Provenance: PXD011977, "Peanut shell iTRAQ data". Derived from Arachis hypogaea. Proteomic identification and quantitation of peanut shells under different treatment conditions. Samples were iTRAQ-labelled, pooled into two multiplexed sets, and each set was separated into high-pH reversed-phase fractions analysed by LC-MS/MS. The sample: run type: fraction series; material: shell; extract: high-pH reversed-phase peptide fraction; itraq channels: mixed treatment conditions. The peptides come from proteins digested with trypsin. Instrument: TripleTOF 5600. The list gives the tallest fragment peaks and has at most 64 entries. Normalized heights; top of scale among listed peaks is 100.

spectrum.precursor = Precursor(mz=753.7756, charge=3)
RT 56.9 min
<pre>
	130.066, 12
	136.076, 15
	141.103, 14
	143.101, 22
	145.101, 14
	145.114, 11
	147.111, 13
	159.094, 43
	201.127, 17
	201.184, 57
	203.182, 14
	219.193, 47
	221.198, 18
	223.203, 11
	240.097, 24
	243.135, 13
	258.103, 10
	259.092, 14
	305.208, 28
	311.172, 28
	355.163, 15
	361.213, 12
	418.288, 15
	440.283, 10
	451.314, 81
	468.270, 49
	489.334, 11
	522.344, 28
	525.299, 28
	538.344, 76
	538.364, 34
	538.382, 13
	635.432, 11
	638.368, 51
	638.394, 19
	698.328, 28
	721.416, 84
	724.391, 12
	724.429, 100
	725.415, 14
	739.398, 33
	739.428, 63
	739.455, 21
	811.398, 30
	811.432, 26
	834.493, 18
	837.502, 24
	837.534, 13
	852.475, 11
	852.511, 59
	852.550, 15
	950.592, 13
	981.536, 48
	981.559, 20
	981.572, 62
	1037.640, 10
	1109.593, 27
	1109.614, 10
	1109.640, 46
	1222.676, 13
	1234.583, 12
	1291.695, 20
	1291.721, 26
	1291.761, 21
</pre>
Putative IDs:
1. (itraq8)-YGLTLEQLSLLWSK(itraq8), near certain
Modified residues: an iTRAQ 8-plex tag on the N-terminus and an iTRAQ 8-plex tag on K14 | Monoisotopic mass: 2258.3136 Da | Intensity explained: 43% | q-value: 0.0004 | Neutral mass: 2258.305 Da | Order taken from the database: L3-T4
Ion assignments:
136.076: imm. Y
159.094: imm. W
243.135: internal-LE
440.283: a(1)
451.314: y(1)
468.270: b(1)
525.299: b(2)
538.344: y(2)
721.416: b(4)-18
724.429: y(3)
739.428: b(4)
834.493: b(5)-18
837.502: y(4)
852.511: b(5)
950.592: y(5)
981.559: b(6)
1037.640: y(6)
1109.614: b(7)
1222.676: b(8)
1291.721: b(9)-18